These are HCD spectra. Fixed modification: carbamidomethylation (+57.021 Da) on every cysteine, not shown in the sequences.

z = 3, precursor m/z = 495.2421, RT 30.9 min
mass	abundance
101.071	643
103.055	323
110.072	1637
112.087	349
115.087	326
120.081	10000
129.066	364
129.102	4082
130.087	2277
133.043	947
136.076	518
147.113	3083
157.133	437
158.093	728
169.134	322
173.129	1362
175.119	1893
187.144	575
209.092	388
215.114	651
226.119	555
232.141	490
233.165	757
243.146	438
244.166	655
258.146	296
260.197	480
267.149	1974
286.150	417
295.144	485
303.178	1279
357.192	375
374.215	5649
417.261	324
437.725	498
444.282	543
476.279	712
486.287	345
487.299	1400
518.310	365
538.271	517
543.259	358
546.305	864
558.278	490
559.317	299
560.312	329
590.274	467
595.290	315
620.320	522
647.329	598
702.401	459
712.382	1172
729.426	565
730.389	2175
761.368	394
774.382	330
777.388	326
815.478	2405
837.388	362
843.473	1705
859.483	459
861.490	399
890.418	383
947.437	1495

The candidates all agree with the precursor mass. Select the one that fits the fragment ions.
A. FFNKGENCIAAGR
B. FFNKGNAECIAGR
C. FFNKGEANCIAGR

Answer A: FFNKGENCIAAGR.

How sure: firm
Fragment ions:
101.071: int. AG-CO
112.087: imm. R-NH3
120.081: imm. F
129.066: int. AG
133.043: imm. C(cam)
158.093: y1-NH3+
175.119: y1+
215.114: y2-NH3+
232.141: y2+
243.146: int. NK
267.149: a2+
286.150: y3-NH3+
295.144: b2+
303.178: y3+
357.192: y4-NH3+
374.215: y4+
487.299: y5+
538.271: y10++
595.290: y11++
647.329: y6+
761.368: y7+
837.388: b7+
890.418: y8+
947.437: y9+